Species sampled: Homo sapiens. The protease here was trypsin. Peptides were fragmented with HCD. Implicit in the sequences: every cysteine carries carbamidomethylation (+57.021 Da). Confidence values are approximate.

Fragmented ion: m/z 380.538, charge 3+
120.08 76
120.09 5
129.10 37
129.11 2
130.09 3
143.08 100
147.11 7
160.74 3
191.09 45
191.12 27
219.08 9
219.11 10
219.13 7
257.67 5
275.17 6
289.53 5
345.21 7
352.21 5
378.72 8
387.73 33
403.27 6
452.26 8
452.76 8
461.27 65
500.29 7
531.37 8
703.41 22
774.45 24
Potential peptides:
* SMFAGDKKGAK: firm
PTMs: none | Chemical formula: C49H82N14O15S | Theoretical neutral mass: 1138.5805 Da | Explained intensity: 74% | Backbone bonds with an ion: 7 of 10 | Protein match: ERO1-like protein beta (ERO1B, Q86YB8) | Position in protein: 361-371 | Precursor neutral mass: 1138.592 Da
Peaks accounted for: immonium F = 120.08 | y1-H2O = 129.10 | y1-NH3 = 130.09 | y1 = 147.11 | a2 = 191.09 | FA-CO internal = 191.12 | b2 = 219.08 | FA internal = 219.11 | y5-NH3++ = 257.67 | y3 = 275.17 | y7++ = 352.21 | y8++ = 387.73 | y4 = 403.27 | y9-H2O++ = 452.26 | y9-H2O++ isotope = 452.76 | y9++ = 461.27 | y5 = 531.37 | y7 = 703.41 | y8 = 774.45